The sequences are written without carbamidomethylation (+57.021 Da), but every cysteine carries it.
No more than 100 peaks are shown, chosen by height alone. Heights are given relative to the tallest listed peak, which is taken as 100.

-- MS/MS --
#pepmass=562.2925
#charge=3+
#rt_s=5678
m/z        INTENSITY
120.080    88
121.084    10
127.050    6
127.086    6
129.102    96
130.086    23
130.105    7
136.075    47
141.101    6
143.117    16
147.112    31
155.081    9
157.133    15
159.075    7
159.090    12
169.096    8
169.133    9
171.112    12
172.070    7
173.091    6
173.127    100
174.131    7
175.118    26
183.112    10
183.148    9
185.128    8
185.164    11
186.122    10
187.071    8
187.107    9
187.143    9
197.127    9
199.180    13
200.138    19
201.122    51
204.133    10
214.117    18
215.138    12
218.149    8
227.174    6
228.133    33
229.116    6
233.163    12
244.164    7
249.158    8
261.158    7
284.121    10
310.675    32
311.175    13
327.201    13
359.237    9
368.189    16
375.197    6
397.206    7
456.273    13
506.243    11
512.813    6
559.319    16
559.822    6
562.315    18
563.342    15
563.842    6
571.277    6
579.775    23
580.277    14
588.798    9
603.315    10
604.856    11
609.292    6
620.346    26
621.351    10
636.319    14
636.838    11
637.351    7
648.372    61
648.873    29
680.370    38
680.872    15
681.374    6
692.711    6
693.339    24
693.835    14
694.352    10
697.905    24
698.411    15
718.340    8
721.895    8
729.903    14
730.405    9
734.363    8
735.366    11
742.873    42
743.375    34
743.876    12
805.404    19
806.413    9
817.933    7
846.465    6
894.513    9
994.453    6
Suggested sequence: TVVNLFFEDSTRTR
Conf.: 0.99
Molecular formula: C74H117N21O24
Precursor error: -1.4 ppm
Matched intensity: 40%
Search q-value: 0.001
Observed mass: 1683.856 Da
Order taken from the database: T1-V2, F7-E8, S10-T13
Matched peaks:
- 175.118: y1
- 620.346: y5
- 310.675: y5^2+
- 735.366: y6
- 368.189: y6^2+
- 506.243: y8^2+
- 579.775: y9^2+
- 636.319: y10^2+
- 693.339: y11^2+
- 742.873: y12^2+
- 201.122: b2
- 603.315: y5-NH3
- 718.340: y6-NH3
- 994.453: y8-NH3
- 734.363: y12-NH3^2+
- 183.112: b2-H2O
- 397.206: b4-NH3
- 173.127: a2
- 327.201: internal VNL
- 375.197: internal NLF
- 120.080: immonium F
- 121.084: immonium F isotope
- 174.131: a2 isotope
- 311.175: y5^2+ isotope
- 580.277: y9^2+ isotope
- 621.351: y5 isotope
- 693.835: y11^2+ isotope
- 743.375: y12^2+ isotope
- 743.876: y12^2+ 2nd isotope

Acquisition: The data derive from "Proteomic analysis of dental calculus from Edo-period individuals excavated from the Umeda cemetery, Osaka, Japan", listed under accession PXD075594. Sample details: organism: Homo sapiens; material: dental calculus (archaeological). Protease for the digest: trypsin. The fragmentation method was HCD, and the measurements were made on Q Exactive Plus.